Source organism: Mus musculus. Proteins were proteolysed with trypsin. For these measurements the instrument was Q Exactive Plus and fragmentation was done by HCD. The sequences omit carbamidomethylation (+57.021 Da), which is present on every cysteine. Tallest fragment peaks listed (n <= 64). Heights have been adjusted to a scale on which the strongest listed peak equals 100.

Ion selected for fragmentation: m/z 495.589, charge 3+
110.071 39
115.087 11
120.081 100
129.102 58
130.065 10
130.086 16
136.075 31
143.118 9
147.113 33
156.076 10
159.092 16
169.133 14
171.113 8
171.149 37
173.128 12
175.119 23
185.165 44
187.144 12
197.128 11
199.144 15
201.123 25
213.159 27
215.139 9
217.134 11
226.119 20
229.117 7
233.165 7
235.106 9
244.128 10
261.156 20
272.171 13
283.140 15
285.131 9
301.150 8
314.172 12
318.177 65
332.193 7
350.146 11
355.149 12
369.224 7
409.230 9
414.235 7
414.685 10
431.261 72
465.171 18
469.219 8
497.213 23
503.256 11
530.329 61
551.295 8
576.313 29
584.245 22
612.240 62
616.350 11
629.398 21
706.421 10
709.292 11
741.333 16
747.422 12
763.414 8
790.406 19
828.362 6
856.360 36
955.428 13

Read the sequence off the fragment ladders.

With m/z 495.589 and charge 3+, the precursor has a neutral mass of 1483.745 Da.

y ions: C-terminus first, starting mass water plus a proton (19.018):
y1 147.113: +128.095 = K
y2 261.156: +114.043 = N
y3 318.177: +57.021 = G
y4 431.261: +113.084 = L/I
y5 530.329: +99.068 = V
y6 629.398: +99.069 = V
How far from the last y ion to MH+? 855.35 = a stretch of undetermined residues

b series from the N-terminal end, starting value H+ (1.007):
b ion 465.171: +464.164 = a stretch of undetermined residues
b ion 612.240: +147.069 = F
b ion 709.292: +97.052 = P
b ion 856.360: +147.068 = F
b ion 955.428: +99.068 = V

These singly charged ions give only part of the sequence: [464.164]FPFVVLGNK. Each L may be isoleucine.

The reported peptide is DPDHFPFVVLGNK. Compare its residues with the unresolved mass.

Gap 464.164 -> DPDH (464.166)
Calculated mass 1483.746 Da; observed 1483.745 Da.

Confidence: 0.98
Fragment matches: 110.071 -> immonium H, 120.081 -> immonium F, 129.102 -> y_1-H2O, 130.086 -> y_1-NH3, 143.118 -> internal-LG-CO, 147.113 -> y_1, 171.113 -> internal-LG, 171.149 -> internal-VV-CO, 185.165 -> internal-VL-CO, 199.144 -> internal-VV, 213.159 -> internal-VL, 244.128 -> y_2-NH3, 261.156 -> y_2, 301.150 -> y_3-NH3, 318.177 -> y_3, 350.146 -> internal-PDH, 355.149 -> b_6²⁺, 414.235 -> y_4-NH3, 431.261 -> y_4, 465.171 -> b_4, 497.213 -> internal-PDHF, 530.329 -> y_5, 584.245 -> a_5, 612.240 -> b_5, 629.398 -> y_6, 709.292 -> b_6, 741.333 -> internal-PDHFPF, 828.362 -> a_7, 856.360 -> b_7, 955.428 -> b_8